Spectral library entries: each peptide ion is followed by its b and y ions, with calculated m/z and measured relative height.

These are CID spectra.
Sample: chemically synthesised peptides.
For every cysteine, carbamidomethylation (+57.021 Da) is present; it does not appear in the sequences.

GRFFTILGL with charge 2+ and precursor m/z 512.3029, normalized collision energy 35
189.123 Th / 392 y2
214.130 Th / 13 b2
302.207 Th / 352 y3
361.198 Th / 15 b3
361.703 Th / 17 b6²⁺
415.292 Th / 71 y4
418.245 Th / 184 b7²⁺
446.756 Th / 570 b8²⁺
483.792 Th / 37 y8²⁺
508.267 Th / 8 b4
609.314 Th / 90 b5
663.408 Th / 8 y6
722.398 Th / 557 b6
810.476 Th / 15 y7
835.482 Th / 1000 b7
892.504 Th / 237 b8

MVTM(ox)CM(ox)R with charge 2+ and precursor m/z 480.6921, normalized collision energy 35
175.119 Th / 13 y1
231.116 Th / 219 b2
315.114 Th / 4 y4²⁺
322.154 Th / 28 y2
332.164 Th / 34 b3
365.638 Th / 613 y5²⁺
415.172 Th / 156 y6²⁺
629.220 Th / 80 y4
639.230 Th / 9 b5
730.268 Th / 1000 y5
786.265 Th / 30 b6
829.336 Th / 73 y6

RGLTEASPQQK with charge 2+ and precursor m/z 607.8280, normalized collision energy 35
214.130 Th / 10 b2
275.171 Th / 83 y2
279.156 Th / 38 b5²⁺
294.161 Th / 4 y5²⁺
327.214 Th / 16 b3
329.680 Th / 7 y6²⁺
358.190 Th / 4 b7²⁺
394.201 Th / 6 y7²⁺
403.230 Th / 20 y3
428.262 Th / 27 b4
470.746 Th / 58 b9²⁺
500.283 Th / 330 y4
501.267 Th / 67 y9²⁺
529.777 Th / 45 y10²⁺
534.775 Th / 82 b10²⁺
557.304 Th / 182 b5
587.315 Th / 103 y5
628.341 Th / 189 b6
658.352 Th / 104 y6
715.373 Th / 1000 b7
787.394 Th / 29 y7
812.426 Th / 30 b8
888.442 Th / 13 y8
940.485 Th / 555 b9
1001.526 Th / 4 y9
1058.548 Th / 39 y10
1068.543 Th / 267 b10

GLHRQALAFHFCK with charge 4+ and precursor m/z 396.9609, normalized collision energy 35
147.113 Th / 7 y1
154.075 Th / 1 y2²⁺
155.429 Th / 1 b4³⁺
171.113 Th / 24 b2
197.762 Th / 1 y4³⁺
198.115 Th / 1 b5³⁺
227.610 Th / 8 y3²⁺
232.640 Th / 19 b4²⁺
270.464 Th / 1 y6³⁺
283.168 Th / 3 b8³⁺
296.139 Th / 76 y4²⁺
296.669 Th / 76 b5²⁺
307.143 Th / 19 y2
308.158 Th / 39 y7³⁺
308.172 Th / 39 b3
332.188 Th / 42 b6²⁺
332.191 Th / 42 b9³⁺
369.673 Th / 35 y5²⁺
374.524 Th / 29 y9³⁺
377.877 Th / 77 b10³⁺
388.730 Th / 281 b7²⁺
405.192 Th / 19 y6²⁺
424.248 Th / 94 b8²⁺
426.557 Th / 207 y10³⁺
426.900 Th / 207 b11³⁺
454.212 Th / 120 y3
461.734 Th / 47 y7²⁺
464.273 Th / 7 b4
472.244 Th / 1000 y11³⁺
480.244 Th / 26 b12³⁺
497.252 Th / 15 y8²⁺
497.783 Th / 97 b9²⁺
509.938 Th / 8 y12³⁺
561.282 Th / 10 y9²⁺
566.312 Th / 28 b10²⁺
591.271 Th / 25 y4
592.331 Th / 12 b5
639.332 Th / 1 y10²⁺
639.846 Th / 10 b11²⁺
663.369 Th / 4 b6
707.862 Th / 1 y11²⁺
719.862 Th / 1 b12²⁺
738.339 Th / 14 y5
776.453 Th / 1 b7
809.376 Th / 11 y6
847.490 Th / 10 b8
922.460 Th / 2 y7
993.497 Th / 1 y8
994.558 Th / 4 b9

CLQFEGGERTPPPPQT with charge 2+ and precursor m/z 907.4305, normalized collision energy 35
274.122 Th / 8 b2
345.177 Th / 39 y3
402.181 Th / 43 b3
442.230 Th / 234 y4
447.246 Th / 1 y8²⁺
539.243 Th / 231 b9²⁺
539.282 Th / 231 y5
540.278 Th / 73 y10²⁺
549.249 Th / 22 b4
633.310 Th / 9 y12²⁺
636.335 Th / 916 y6
638.293 Th / 65 b11²⁺
678.292 Th / 72 b5
686.819 Th / 54 b12²⁺
706.844 Th / 3 y13²⁺
735.313 Th / 122 b6
735.346 Th / 122 b13²⁺
737.383 Th / 137 y7
770.873 Th / 53 y14²⁺
783.872 Th / 57 b14²⁺
792.334 Th / 37 b7
827.415 Th / 17 y15²⁺
847.901 Th / 359 b15²⁺
893.484 Th / 106 y8
921.377 Th / 28 b8
1022.527 Th / 31 y9
1077.478 Th / 179 b9
1079.548 Th / 75 y10
1136.569 Th / 148 y11
1178.526 Th / 1000 b10
1265.612 Th / 47 y12
1275.579 Th / 75 b11
1372.631 Th / 97 b12
1412.680 Th / 55 y13
1469.684 Th / 27 b13
1540.739 Th / 6 y14
1566.737 Th / 1 b14
1694.796 Th / 1 b15

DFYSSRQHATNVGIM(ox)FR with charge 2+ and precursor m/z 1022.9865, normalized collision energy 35
322.187 Th / 7 y2
426.166 Th / 7 b3
469.223 Th / 8 y3
477.247 Th / 5 y8²⁺
511.228 Th / 6 b8²⁺
513.198 Th / 8 b4
581.295 Th / 2 y10²⁺
582.307 Th / 2 y4
600.230 Th / 7 b5
639.328 Th / 8 y5
645.325 Th / 5 y11²⁺
654.292 Th / 4 b11²⁺
723.375 Th / 7 y12²⁺
732.337 Th / 38 b13²⁺
738.397 Th / 21 y6
756.331 Th / 44 b6
766.891 Th / 20 y13²⁺
810.407 Th / 13 y14²⁺
852.440 Th / 21 y7
862.396 Th / 32 b15²⁺
884.390 Th / 39 b7
891.939 Th / 54 y15²⁺
935.931 Th / 28 b16²⁺
953.487 Th / 43 y8
965.473 Th / 1000 y16²⁺
1092.486 Th / 27 b9
1161.583 Th / 33 y10
1193.533 Th / 9 b10
1289.642 Th / 23 y11
1307.576 Th / 20 b11
1406.645 Th / 18 b12
1445.743 Th / 1 y12
1463.666 Th / 5 b13
1532.775 Th / 5 y13
1576.750 Th / 23 b14
1723.786 Th / 2 b15
1870.854 Th / 22 b16

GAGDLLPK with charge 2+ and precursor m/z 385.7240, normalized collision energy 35
129.066 Th / 179 b2
147.113 Th / 16 y1
186.087 Th / 16 b3
244.166 Th / 284 y2
301.114 Th / 45 b4
321.695 Th / 15 y6²⁺
357.213 Th / 146 y7²⁺
357.250 Th / 146 y3
414.198 Th / 64 b5
470.334 Th / 70 y4
527.282 Th / 229 b6
585.361 Th / 43 y5
624.335 Th / 29 b7
642.382 Th / 1000 y6
713.419 Th / 1 y7

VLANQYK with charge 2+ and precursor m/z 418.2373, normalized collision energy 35
147.113 Th / 16 y1
213.160 Th / 473 b2
284.197 Th / 41 b3
310.176 Th / 34 y2
312.161 Th / 11 y5²⁺
368.703 Th / 38 y6²⁺
398.240 Th / 14 b4
438.235 Th / 10 y3
526.298 Th / 20 b5
552.278 Th / 70 y4
623.315 Th / 1000 y5
689.362 Th / 12 b6
736.399 Th / 68 y6

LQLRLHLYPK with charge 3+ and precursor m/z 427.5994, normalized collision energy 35
147.113 Th / 17 y1
242.150 Th / 104 b2
244.166 Th / 120 y2
256.171 Th / 6 b4²⁺
312.713 Th / 3 b5²⁺
329.190 Th / 24 y5²⁺
355.234 Th / 8 b3
381.243 Th / 152 b6²⁺
385.732 Th / 8 y6²⁺
407.229 Th / 55 y3
437.785 Th / 117 b7²⁺
463.782 Th / 75 y7²⁺
511.335 Th / 72 b4
519.316 Th / 250 b8²⁺
520.313 Th / 1000 y4
520.324 Th / 1000 y8²⁺
567.843 Th / 63 b9²⁺
584.353 Th / 290 y9²⁺
624.419 Th / 16 b5
657.372 Th / 9 y5
761.478 Th / 28 b6
770.456 Th / 4 y6
874.562 Th / 13 b7
926.557 Th / 4 y7
1037.625 Th / 9 b8
1039.641 Th / 2 y8

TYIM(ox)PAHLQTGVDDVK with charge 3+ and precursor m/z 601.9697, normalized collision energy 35
181.108 Th / 2 y3²⁺
246.181 Th / 113 y2
265.118 Th / 337 b2
288.155 Th / 3 y5²⁺
316.666 Th / 3 y6²⁺
361.208 Th / 26 y3
367.190 Th / 4 y7²⁺
378.202 Th / 92 b3
415.697 Th / 8 b7²⁺
431.219 Th / 10 y8²⁺
472.239 Th / 17 b8²⁺
476.235 Th / 15 y4
487.761 Th / 25 y9²⁺
525.238 Th / 124 b4
536.268 Th / 34 b9²⁺
556.291 Th / 40 y10²⁺
575.304 Th / 25 y5
591.809 Th / 18 y11²⁺
615.303 Th / 10 b11²⁺
622.291 Th / 4 b5
632.325 Th / 34 y6
640.336 Th / 362 y12²⁺
664.837 Th / 16 b12²⁺
693.328 Th / 8 b6
713.853 Th / 1000 y13²⁺
722.350 Th / 18 b13²⁺
733.373 Th / 45 y7
779.864 Th / 268 b14²⁺
829.398 Th / 13 b15²⁺
830.387 Th / 24 b7
851.927 Th / 38 y15²⁺
861.431 Th / 16 y8
943.471 Th / 10 b8
974.515 Th / 14 y9
1071.529 Th / 10 b9
1111.574 Th / 8 y10
1172.577 Th / 2 b10
1182.611 Th / 12 y11
1229.598 Th / 1 b11
1279.664 Th / 28 y12
1328.667 Th / 1 b12
1558.721 Th / 1 b14